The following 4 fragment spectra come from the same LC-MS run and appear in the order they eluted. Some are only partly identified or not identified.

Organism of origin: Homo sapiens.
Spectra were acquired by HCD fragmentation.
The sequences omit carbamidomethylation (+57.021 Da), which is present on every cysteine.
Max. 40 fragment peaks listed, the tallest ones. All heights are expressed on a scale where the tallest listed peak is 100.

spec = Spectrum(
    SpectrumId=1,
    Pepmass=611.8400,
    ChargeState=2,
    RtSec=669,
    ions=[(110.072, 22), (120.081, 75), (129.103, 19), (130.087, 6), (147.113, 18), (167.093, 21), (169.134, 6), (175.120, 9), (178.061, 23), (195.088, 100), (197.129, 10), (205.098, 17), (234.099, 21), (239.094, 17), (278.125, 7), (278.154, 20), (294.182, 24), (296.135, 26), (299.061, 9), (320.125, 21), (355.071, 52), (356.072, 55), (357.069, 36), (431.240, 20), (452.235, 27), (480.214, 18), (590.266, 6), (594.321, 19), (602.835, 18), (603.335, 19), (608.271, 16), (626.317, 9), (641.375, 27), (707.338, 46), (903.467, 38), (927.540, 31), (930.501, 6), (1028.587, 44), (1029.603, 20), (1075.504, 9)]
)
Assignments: y1 147.113, y2 294.182, y3 431.240, y5 641.375, y8 927.540, y9 1028.587, b2 195.088, b3 296.135, y1-H2O 129.103, y1-NH3 130.087, b3-H2O 278.125, a2 167.093, precursor-H2O++ 602.835, Imm-H 110.072, Imm-F 120.081, precursor-H2O++ isotope 603.335
Interpretation: GHTTGKPLHFK [almost certain, 99%]
Mods: none

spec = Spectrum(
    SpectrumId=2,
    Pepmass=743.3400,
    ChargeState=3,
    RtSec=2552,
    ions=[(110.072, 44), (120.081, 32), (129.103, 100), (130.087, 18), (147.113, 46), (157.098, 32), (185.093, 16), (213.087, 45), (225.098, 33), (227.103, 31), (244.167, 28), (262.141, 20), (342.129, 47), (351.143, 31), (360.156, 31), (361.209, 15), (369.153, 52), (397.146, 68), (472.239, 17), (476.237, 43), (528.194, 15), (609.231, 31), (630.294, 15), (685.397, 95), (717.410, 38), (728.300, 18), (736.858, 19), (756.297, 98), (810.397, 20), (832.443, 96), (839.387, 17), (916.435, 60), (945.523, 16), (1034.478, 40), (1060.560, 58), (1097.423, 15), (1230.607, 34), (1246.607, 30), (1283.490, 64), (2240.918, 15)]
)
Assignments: y1 147.113, y2 262.141, y3 361.209, y4 476.237, y6 717.410, y7 832.443, y8 945.523, y9 1060.560, y11 1246.607, y13++ 736.858, y14++ 810.397, y16++ 916.435, b4 397.146, b6 609.231, b7 756.297, b10 1097.423, b12 1283.490, y1-H2O 129.103, y1-NH3 130.087, a4 369.153, a7 728.300, int(PD-CO) 185.093, int(PD) 213.087, int(SH) 225.098, int(PE) 227.103, int(PED) 342.129, int(PDF) 360.156, int(DLKD) 472.239, int(PEDAD) 528.194, Imm-H 110.072, Imm-F 120.081
Interpretation: GDSHPDFPEDADIDLKDVDK [almost certain, 99%]
Mods: none

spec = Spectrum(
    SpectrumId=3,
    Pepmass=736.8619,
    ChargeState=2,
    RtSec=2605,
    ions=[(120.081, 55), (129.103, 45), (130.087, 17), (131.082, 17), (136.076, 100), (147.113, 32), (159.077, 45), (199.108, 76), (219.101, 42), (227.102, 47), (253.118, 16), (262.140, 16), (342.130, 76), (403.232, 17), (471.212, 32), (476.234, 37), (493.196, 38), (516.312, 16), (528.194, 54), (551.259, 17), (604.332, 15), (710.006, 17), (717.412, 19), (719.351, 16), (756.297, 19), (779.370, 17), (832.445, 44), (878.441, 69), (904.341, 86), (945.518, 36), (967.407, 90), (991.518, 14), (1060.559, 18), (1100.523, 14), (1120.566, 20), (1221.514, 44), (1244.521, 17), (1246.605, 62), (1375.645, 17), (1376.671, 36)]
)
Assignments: y1 147.113, y2 262.140, y4 476.234, y5 604.332, y6 717.412, y7 832.445, y8 945.518, y9 1060.559, y11 1246.605, y12 1375.645, b2 227.102, b3 342.130, b5 528.194, b7 756.297, y1-H2O 129.103, y1-NH3 130.087, a2 199.108
Interpretation: PEDADIDLKDVDK [almost certain, 99%]
Mods: none

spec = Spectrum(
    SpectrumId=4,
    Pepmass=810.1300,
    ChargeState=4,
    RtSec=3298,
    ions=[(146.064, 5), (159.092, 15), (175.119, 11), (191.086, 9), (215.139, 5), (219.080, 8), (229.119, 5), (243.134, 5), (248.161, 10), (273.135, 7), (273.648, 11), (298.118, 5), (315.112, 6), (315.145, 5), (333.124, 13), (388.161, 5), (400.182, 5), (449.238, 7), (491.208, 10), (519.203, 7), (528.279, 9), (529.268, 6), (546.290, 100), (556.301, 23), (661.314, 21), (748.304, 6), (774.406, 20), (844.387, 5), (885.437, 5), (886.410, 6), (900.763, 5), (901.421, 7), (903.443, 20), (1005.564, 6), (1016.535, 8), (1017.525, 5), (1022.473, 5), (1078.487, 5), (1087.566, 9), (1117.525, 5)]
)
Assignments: y2 248.161, y4 449.238, y5 546.290, y5++ 273.648, y6 661.314, y7 774.406, y8 903.443, y9 1016.535, y10 1087.566, y5-H2O 528.279, y5-NH3 529.268, y8-H2O 885.437, y8-NH3 886.410, int(MS-CO) 191.086, int(LE-CO) 215.139, int(MS) 219.080, int(ID) 229.119, int(LE) 243.134, int(MSN-H2O) 315.112, int(WQ) 315.145, int(MSN) 333.124, int(SNW) 388.161, int(PSNT) 400.182, int(MSNW) 519.203, Imm-W 159.092
Interpretation: GACKLKMSNWQGAIDSCLEALELDPSNTK isolated at M+1 [less likely, 35%]; else GACKLKMSN[Deamidated]WQGAIDSCLEALELDPSNTK [less likely, 35%]; else GACKLKMSNWQ[Deamidated]GAIDSCLEALELDPSNTK [less likely, 20%]